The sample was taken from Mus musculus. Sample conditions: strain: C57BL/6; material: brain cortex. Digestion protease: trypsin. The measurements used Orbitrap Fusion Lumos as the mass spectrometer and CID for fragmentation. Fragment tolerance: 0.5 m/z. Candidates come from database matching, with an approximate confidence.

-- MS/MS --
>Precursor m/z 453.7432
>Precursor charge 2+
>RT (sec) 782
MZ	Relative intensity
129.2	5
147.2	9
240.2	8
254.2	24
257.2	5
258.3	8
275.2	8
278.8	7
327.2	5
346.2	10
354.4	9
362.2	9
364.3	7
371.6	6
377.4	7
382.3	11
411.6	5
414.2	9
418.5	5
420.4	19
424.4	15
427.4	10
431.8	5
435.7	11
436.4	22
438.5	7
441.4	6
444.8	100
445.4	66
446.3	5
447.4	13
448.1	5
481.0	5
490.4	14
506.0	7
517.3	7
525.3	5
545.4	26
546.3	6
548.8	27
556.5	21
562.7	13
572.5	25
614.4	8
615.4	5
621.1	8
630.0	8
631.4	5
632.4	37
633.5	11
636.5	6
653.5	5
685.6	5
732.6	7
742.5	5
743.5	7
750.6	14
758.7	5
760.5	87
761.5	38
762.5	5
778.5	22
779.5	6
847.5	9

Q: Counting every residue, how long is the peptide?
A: Number of residues: 7.

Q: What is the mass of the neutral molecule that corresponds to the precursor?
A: Take the m/z, subtract 1.00728, multiply what remains by 2, and you get 905.472 Da.

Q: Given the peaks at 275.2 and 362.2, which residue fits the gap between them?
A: Observed difference: 87.0. Matching residue: serine (S). Residue mass: 87.0.

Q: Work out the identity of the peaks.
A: [(147.2, "y1+"), (275.2, "y2+"), (362.2, "y3+"), (525.3, "y4+"), (653.5, "y5+"), (327.2, "y5++"), (750.6, "y6+"), (254.2, "b2+"), (382.3, "b3+"), (545.4, "b4+"), (632.4, "b5+"), (760.5, "b6+"), (257.2, "y2-H2O+"), (258.3, "y2-NH3+"), (364.3, "b3-H2O+"), (614.4, "b5-H2O+"), (742.5, "b6-H2O+"), (743.5, "b6-NH3+"), (354.4, "a3+"), (517.3, "a4+"), (444.8, "p-H2O++"), (546.3, "b4+ isotope"), (633.5, "b5+ isotope"), (761.5, "b6+ isotope")]

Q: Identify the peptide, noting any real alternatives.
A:
- RPQYSQK: high, 99%

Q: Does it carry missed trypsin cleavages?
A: Zero missed sites.

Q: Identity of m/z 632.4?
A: m/z 632.4 is labelled b5+, which refers to the first 5 residues (RPQYS), charge 1+.

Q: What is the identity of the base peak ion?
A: For m/z 444.8, the assignment is p-H2O++: the whole peptide after loss of water.